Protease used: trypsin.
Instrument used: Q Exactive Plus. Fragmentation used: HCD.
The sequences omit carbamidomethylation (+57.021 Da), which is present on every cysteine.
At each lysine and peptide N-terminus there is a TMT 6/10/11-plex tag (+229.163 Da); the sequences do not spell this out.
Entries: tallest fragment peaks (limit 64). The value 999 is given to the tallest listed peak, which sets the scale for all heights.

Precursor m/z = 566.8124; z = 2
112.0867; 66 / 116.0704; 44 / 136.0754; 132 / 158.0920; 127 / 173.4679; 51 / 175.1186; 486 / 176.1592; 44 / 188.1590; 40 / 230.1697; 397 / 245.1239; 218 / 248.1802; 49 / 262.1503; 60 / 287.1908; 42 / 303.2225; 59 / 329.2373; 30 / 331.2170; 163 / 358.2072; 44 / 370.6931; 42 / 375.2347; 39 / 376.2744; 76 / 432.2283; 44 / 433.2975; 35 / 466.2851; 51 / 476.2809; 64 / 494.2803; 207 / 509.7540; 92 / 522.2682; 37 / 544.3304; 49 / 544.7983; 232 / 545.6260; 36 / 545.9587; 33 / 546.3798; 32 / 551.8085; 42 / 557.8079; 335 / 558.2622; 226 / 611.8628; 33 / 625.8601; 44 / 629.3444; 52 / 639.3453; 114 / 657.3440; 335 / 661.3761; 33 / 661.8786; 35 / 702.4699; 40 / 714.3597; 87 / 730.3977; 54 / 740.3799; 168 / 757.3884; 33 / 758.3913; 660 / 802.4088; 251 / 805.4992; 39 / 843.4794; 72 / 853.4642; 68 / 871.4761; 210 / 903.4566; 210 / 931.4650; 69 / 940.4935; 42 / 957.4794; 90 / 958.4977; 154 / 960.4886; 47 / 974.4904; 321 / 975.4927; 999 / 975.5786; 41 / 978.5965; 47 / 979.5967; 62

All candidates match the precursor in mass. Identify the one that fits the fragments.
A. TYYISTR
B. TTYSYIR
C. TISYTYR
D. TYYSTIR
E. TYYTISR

Option: E; peptide: TYYTISR.

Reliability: 99%
Annotation: 175.12 y1 | 262.15 y2 | 375.23 y3 | 476.28 y4 | 639.35 y5 | 802.41 y6 | 331.22 b1 | 494.28 b2 | 657.34 b3 | 758.39 b4 | 871.48 b5 | 958.50 b6 | 158.09 y1-NH3 | 245.12 y2-NH3 | 358.21 y3-NH3 | 740.38 b4-H2O | 853.46 b5-H2O | 940.49 b6-H2O | 303.22 a1 | 466.29 a2 | 629.34 a3 | 730.40 a4 | 843.48 a5 | 557.81 parent-H2O++ | 112.09 imm. R-NH3 | 136.08 imm. Y | 230.17 whole tag